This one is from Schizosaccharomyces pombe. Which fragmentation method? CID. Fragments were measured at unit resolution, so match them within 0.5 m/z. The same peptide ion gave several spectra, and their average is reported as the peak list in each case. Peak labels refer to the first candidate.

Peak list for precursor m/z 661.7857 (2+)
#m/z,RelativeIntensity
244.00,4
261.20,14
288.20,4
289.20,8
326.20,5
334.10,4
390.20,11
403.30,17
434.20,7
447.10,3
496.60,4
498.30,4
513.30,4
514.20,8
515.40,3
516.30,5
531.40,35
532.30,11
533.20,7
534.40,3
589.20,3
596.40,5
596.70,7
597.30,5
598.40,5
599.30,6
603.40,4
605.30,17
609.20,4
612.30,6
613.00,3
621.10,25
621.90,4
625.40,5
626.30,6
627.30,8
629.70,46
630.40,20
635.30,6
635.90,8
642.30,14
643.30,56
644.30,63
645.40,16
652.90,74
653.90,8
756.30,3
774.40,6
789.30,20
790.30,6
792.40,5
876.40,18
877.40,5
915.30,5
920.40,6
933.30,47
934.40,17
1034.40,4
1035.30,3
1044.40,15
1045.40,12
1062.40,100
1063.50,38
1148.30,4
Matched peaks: y2 +NR (289.20), y3 +N (403.30), y4 +Q (531.40), y6 +EE (789.30), y7 +S (876.40), y8 +G (933.30), y9 +E (1062.40), y10++ +M(+15.99) (605.30), b2 +LM(+15.99) (261.20), b3 +E (390.20), b4 +G (447.10), b7 +SEE (792.40), b8 +Q (920.40), b9 +N (1034.40), y4-H2O (513.30), y4-NH3 (514.20), y5-H2O (642.30), y5-NH3 (643.30), y9-H2O (1044.40), b5-H2O (516.30), b7-H2O (774.40), a6 (635.30), prec-H2O++ (652.90), y4 iso1 (532.30), y6 iso1 (790.30), y7 iso1 (877.40), y8 iso1 (934.40), y9-H2O iso1 (1045.40), y9 iso1 (1063.50)
Peptide candidates:
1. LM(+15.99)EGSEEQNNR (confidence 99%)
Modifications: oxidation on M2
Calculated mass: 1321.5568 Da
Cleavages seen: 8 of 10
Protein match: Probable NADH-ubiquinone oxidoreductase C3A11.07, mitochondrial (SPAC3A11.07, O14121)
Location: 376-386
Organism: Schizosaccharomyces pombe